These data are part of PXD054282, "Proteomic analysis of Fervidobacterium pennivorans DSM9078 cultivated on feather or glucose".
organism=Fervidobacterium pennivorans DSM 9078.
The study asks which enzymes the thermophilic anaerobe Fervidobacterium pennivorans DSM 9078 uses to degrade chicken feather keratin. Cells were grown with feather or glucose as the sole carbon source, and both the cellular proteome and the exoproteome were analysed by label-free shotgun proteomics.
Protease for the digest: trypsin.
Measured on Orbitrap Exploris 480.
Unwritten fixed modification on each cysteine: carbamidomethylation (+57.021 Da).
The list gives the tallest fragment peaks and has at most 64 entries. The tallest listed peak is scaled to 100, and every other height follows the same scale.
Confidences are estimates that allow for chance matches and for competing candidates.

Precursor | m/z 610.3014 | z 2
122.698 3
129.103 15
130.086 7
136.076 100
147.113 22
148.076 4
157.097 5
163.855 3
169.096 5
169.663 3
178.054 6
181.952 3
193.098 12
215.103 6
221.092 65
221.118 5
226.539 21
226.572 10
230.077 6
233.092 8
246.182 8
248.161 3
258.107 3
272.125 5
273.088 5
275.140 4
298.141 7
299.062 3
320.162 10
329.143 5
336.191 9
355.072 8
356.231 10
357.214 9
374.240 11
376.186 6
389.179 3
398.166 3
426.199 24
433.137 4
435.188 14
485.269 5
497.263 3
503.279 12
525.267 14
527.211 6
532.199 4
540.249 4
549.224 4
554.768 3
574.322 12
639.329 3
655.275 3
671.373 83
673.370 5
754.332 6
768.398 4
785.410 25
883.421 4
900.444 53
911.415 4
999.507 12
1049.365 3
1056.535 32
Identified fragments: y1 +K (147.113); y2 +V (246.182); y3 +Q (374.240); y4 +E (503.279); y5 +A (574.322); y6 +P (671.373); y6^2 (336.191); y7 +N (785.410); y8 +D (900.444); y9 +V (999.507); y10 +G (1056.535); b2 +YG (221.092); b3 +V (320.162); b4 +D (435.188); b5 +N (549.224); y1-18 (129.103); y1-17 (130.086); y3-18 (356.231); y3-17 (357.214); y4-18 (485.269); y7-17 (768.398); y8-17 (883.421); b5-17 (532.199); a2 (193.098); int. GV (157.097); int. PA (169.096); int. VD (215.103); int. DN (230.077); int. EQ (258.107); int. GVD (272.125); int. PAE (298.141); int. DNPA (398.166); int. VDNP (426.199); int. PAEQV (525.267); imm(Y) (136.076)
Match: YGVDNPAEQVK (prob. 0.99)
Mods: none
Molecular formula: C53H82N14O19
Theoretical neutral mass: 1218.5881 Da
Matched intensity: 81%
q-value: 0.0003
Protein match: Sulfur relay protein TusB/DsrH (Ferpe_0827, H9UBQ0)
Residues: 8-18
Order taken from the database: none